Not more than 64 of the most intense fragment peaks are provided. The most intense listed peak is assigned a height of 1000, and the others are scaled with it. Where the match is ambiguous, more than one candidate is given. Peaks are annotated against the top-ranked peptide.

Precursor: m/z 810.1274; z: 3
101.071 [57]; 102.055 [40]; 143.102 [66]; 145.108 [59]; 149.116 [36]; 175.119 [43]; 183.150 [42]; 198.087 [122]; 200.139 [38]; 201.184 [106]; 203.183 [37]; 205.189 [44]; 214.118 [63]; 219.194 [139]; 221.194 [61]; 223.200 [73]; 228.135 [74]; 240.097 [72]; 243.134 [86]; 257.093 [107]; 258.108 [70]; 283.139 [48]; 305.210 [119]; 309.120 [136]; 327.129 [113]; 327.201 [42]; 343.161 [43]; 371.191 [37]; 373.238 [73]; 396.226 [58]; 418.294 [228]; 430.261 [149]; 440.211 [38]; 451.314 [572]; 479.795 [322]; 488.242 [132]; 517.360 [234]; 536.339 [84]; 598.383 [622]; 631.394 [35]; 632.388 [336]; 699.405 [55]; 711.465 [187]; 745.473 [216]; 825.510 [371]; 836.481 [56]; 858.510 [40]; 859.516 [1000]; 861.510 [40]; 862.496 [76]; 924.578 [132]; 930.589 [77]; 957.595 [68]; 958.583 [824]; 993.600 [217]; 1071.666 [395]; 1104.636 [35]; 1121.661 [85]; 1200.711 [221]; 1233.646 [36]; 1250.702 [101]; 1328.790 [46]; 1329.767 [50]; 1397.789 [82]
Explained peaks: 101.07 is Q immonium | 102.06 is E immonium | 200.14 is int(LN-CO) | 214.12 is int(NV) | 228.14 is int(LN) | 240.10 is int(EQ-H2O) | 243.13 is int(IE) | 258.11 is int(EQ) | 305.21 is whole tag | 327.20 is int(LNV) | 343.16 is int(DLN) | 371.19 is int(IEQ) | 418.29 is b1 | 451.31 is y1 | 517.36 is b2 | 632.39 is b3 | 745.47 is b4 | 859.52 is b5 | 930.59 is a6 | 958.58 is b6 | 1071.67 is b7 | 1200.71 is b8
Sequences that fit:
* (itraq8)-LVDLNVIEQC(cam)VNLYK(itraq8)	0.99
PTMs: an iTRAQ 8-plex tag on the N-terminus, carbamidomethylation on C10 and an iTRAQ 8-plex tag on K15
Calculated mass: 2427.3657 Da
Mass error: -2.2 ppm
Intensity explained: 52%
Bonds covered: 9 of 14
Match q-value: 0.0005
Species: Phaeodactylum tricornutum
Order taken from the database: Q9-Y14

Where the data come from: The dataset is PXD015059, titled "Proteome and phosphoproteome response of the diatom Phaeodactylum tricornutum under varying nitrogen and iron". Biological source: Phaeodactylum tricornutum. The sample: material: cells. For digestion, trypsin was used. MS/MS acquired on LTQ Orbitrap Velos.